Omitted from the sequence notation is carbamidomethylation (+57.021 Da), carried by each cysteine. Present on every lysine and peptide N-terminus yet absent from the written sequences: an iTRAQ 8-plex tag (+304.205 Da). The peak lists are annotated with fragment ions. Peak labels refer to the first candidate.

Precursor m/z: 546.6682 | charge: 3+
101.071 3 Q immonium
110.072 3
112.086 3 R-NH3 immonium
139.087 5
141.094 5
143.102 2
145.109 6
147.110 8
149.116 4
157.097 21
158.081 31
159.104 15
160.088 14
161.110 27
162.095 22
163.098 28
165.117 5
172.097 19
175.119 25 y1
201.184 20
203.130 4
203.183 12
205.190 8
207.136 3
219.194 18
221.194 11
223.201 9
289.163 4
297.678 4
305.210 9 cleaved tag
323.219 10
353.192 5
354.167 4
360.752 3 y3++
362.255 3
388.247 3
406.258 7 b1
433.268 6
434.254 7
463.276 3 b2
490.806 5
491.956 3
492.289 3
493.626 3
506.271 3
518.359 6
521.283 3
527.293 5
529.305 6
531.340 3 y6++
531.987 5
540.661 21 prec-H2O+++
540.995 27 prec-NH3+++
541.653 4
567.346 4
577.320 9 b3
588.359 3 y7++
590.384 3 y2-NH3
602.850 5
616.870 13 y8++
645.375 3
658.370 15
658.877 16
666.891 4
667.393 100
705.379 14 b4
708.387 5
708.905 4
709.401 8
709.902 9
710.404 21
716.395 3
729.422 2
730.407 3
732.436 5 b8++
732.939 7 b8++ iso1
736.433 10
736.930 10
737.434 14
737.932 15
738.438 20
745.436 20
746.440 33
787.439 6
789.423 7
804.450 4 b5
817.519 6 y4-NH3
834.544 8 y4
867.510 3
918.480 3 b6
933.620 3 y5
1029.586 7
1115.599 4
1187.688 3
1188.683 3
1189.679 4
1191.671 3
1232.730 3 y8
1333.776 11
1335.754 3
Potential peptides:
#1 TGNQVNLKR, 99%
Modified residues: only the fixed ones
Formula: C56[13C]14H124N22[15N]2O20
Precursor mass error: -0.4 ppm
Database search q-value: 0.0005
Protein's organism: Phaeodactylum tricornutum
Residues whose order the peaks leave open: L7-K8

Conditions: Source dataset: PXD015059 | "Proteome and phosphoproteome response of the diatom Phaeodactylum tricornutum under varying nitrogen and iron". Sample: Phaeodactylum tricornutum. Sample conditions: material: cells. Digestion protease: trypsin. Instrument = LTQ Orbitrap Velos.